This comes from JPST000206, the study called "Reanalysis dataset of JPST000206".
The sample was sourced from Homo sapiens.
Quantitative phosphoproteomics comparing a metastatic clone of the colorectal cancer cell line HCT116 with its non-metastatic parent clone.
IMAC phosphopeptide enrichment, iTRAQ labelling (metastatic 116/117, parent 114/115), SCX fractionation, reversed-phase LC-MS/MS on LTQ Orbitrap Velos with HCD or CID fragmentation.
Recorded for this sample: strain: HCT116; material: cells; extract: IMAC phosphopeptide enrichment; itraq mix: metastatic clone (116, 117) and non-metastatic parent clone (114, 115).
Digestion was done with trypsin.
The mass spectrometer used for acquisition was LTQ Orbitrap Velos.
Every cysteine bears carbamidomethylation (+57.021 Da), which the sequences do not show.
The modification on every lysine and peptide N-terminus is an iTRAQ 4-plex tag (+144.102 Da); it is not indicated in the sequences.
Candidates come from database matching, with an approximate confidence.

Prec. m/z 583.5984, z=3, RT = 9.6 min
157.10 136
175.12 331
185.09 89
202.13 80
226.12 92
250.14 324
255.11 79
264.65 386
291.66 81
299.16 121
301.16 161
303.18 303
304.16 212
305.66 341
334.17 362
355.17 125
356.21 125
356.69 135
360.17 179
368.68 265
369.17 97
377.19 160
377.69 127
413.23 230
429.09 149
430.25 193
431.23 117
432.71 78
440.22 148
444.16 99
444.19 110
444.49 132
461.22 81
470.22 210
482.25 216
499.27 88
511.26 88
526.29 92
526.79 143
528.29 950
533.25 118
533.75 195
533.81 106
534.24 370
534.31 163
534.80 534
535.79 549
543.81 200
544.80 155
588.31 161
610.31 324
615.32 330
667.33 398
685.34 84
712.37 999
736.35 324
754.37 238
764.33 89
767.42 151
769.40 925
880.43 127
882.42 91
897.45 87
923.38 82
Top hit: GPGGS[+79.9663]QGSQGPSPQGAR
Assignment confidence: 95%
Other possibilities: GPGGSQGS[+79.9663]QGPSPQGAR (5%)
Matched intensity: 48%
Bond coverage: 11 of 16
Species: Homo sapiens
Order not fixed by the main ion series: P2-G3, S5-S8, G15-A16
Ion assignments for the leading candidate:
  175.12 y1
  303.18 y3
  431.23 y4
  528.29 y5
  264.65 y5^2
  615.32 y6
  712.37 y7
  356.69 y7^2
  769.40 y8
  897.45 y9
  202.13 b1
  356.21 b3
  413.23 b4
  511.26 y5-17
  299.16 y6-18^2
  880.43 y9-17
  440.22 y9-18^2
  482.25 b5-98
  610.31 b6-98
  667.33 b7-98
  882.42 b9-98
  157.10 int PS-28
  185.09 int PS
  226.12 int PQ